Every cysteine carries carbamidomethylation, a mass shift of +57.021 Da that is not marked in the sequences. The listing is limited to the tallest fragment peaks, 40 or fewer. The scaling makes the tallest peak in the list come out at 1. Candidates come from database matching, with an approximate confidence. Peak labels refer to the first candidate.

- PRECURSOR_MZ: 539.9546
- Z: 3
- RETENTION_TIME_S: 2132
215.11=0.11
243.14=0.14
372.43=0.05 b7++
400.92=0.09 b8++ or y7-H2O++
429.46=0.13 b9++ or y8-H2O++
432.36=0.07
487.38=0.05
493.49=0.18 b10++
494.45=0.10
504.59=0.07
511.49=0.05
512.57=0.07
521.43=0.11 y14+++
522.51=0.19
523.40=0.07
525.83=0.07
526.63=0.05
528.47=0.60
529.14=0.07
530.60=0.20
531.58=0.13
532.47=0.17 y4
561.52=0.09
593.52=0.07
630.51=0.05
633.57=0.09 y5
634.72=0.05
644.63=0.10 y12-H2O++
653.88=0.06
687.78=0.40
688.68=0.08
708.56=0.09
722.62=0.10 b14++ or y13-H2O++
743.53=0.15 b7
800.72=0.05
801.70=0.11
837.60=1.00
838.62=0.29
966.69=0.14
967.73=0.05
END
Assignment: GVRPGFEGGQTPLFR, moderate, 65%
Measured neutral mass: 1616.842 Da

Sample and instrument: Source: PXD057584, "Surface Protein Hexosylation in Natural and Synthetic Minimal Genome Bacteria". Species listed for the study: Mycoplasmoides genitalium G37 and Mycoplasma mycoides subsp. capri str. GM12. The study tests whether the surface protein hexosylation system, which uses hexoses cleaved from exogenous oligosaccharides, is conserved in minimal-genome mycoplasmas, including the synthetic minimal bacterium JCVI-Syn3A. Membrane-enriched proteins were digested and analysed by LC-MS/MS to find hexosylated peptides and sites. Stationary-phase cells grown in SP4 with maltose, PBS-washed, osmotically lysed, membranes pelleted at 36,000 x g; Rapigest, reduction/alkylation, trypsin/Lys-C digest, C18 cleanup; nanoLC C18 on Orbitrap Velos Pro, top-18 CID DDA. Conditions of this sample: strain: JCVI-Syn3A; material: membrane-enriched cell fraction; genotype: synthetic minimal genome; medium: SP4 medium with 3 mg/mL maltose; time: stationary phase; extract: trypsin/Lys-C digest, C18 cleanup. Protease for the digest: trypsin. The peptides were measured on LTQ Orbitrap Velos Pro. Fragment m/z values are accurate only to about 0.5.